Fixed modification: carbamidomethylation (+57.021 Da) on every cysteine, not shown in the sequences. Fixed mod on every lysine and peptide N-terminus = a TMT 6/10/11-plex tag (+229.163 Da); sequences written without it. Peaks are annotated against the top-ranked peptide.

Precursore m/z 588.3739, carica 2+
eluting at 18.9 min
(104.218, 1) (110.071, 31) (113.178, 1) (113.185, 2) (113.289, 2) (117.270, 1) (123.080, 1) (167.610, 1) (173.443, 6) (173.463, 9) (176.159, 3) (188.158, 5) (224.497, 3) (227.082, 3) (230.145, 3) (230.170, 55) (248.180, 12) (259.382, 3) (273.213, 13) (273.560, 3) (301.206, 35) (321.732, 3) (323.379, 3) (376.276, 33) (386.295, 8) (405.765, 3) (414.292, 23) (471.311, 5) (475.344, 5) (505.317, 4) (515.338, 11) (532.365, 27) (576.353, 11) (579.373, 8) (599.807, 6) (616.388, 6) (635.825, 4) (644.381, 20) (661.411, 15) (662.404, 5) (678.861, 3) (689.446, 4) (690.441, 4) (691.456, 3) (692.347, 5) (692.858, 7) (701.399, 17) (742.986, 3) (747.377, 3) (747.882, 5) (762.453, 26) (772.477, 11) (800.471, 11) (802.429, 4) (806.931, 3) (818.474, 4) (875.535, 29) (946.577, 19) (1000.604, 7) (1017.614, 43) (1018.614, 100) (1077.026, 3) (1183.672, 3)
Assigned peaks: y1 = 376.276, y2 = 475.344, y3 = 532.365, y4 = 661.411, y5 = 762.453, y6 = 875.535, b1 = 301.206, b2 = 414.292, b3 = 515.338, b4 = 644.381, b5 = 701.399, b6 = 800.471, a1 = 273.213, a2 = 386.295, a4 = 616.388, a6 = 772.477, parent-H2O++ = 579.373, cleaved tag = 230.170
Match: ALTEGVK
How sure: 95%
PTMs: only the fixed ones | Molecular formula: C47[13C]8H96N10[15N]2O15 | Calculated monoisotopic mass: 1174.7327 Da | Mass error: +0.4 ppm | Bonds covered: 6 of 6 | Neutral mass: 1174.733 Da | Stretches of unproven order: none

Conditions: Source species: Arabidopsis thaliana. Recorded for this sample: material: seedling. Digestion of the proteins employed trypsin. Mass spectrometer Q Exactive, fragmentation HCD.